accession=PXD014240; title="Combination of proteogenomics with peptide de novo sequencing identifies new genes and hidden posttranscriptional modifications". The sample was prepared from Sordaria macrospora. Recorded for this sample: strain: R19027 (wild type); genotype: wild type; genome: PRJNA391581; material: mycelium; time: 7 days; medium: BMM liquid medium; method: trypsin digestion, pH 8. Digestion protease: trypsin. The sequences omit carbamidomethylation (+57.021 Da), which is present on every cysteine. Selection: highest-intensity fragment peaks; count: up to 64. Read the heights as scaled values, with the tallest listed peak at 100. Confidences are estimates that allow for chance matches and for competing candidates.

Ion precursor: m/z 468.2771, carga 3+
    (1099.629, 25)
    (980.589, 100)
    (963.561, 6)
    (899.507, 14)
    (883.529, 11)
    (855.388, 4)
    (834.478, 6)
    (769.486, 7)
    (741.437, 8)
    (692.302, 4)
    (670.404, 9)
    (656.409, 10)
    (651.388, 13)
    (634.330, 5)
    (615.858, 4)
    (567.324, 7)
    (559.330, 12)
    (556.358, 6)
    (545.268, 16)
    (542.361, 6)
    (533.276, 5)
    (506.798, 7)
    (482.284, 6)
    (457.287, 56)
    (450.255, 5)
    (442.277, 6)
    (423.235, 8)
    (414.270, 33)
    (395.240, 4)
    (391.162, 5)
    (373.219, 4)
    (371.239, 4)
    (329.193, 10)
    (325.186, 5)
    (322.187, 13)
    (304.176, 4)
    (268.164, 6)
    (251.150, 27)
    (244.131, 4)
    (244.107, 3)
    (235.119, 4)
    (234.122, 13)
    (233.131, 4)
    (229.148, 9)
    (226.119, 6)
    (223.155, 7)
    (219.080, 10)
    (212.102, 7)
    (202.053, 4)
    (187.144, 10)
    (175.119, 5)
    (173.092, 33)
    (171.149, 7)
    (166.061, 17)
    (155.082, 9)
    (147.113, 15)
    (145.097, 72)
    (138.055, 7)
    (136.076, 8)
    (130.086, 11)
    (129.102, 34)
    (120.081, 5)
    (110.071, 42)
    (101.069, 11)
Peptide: TAIHPNLNKPGIK
Confidence: very high
PTMs: none | Molecular formula: C63H107N19O17 | Calculated monoisotopic mass: 1401.8092 Da | Error: +0.2 ppm | Share of listed intensity explained: 62% | Bonds covered: 10 of 12 | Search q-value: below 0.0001 | Protein: Vps41 beta-propeller domain-containing protein (SMACR_07507, A0A8S8ZB61) | Organism: Sordaria macrospora | Neutral mass: 1401.809 Da | Residues whose order the peaks leave open: P10-I12
Annotation: y9 at 980.589, a2 at 145.097, immonium H at 110.071, y1-H2O at 129.102, b2 at 173.092, y4 at 414.270, internal IH at 251.150, y1 at 147.113, y12^2+ at 651.388, internal AIH at 322.187, y10^2+ at 559.330, y8 at 883.529, y1-NH3 at 130.086, y6 at 656.409, b2-H2O at 155.082, b4 at 423.235, y7 at 769.486, internal PN at 212.102, internal IH-CO at 223.155, internal PNLNK at 567.324, y8^2+ at 442.277, y9-NH3 at 963.561, y5 at 542.361, y9-NH3^2+ at 482.284, b3-H2O at 268.164, b6 at 634.330, internal PNL at 325.186, internal HP at 235.119, y10^3+ at 373.219, a4 at 395.240